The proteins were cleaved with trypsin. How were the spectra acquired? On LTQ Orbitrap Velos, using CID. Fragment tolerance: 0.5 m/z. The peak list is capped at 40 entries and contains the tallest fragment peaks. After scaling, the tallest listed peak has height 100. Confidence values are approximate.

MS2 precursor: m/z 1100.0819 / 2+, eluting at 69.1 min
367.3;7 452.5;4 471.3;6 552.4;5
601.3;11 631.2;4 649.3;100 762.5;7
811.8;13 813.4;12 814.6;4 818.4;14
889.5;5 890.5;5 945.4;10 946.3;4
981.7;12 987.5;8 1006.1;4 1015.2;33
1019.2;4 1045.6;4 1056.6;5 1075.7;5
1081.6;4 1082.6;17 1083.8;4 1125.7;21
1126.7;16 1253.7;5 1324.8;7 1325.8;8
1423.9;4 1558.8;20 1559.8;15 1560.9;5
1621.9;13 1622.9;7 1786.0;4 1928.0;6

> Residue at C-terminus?
Arginine (R).

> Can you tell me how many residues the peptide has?
Length: 20 residues.

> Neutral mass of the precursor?
(m/z − 1.00728) × 2 = 2198.149 Da.

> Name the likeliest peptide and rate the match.
YFGPLPTVAQPSKPDISEPR
Confidence: 99%
Close rivals: none found

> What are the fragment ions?
- 471.3: y4-NH3
- 601.3: y5
- 811.8: y15^2
- 813.4: y7
- 814.6: y7+i
- 945.4: y18^2
- 1056.6: b10-H2O
- 1125.7: y10
- 1126.7: y10+i
- 1253.7: y11
- 1324.8: y12
- 1423.9: y13
- 1621.9: y15
- 1622.9: y15+i
- 1928.0: b18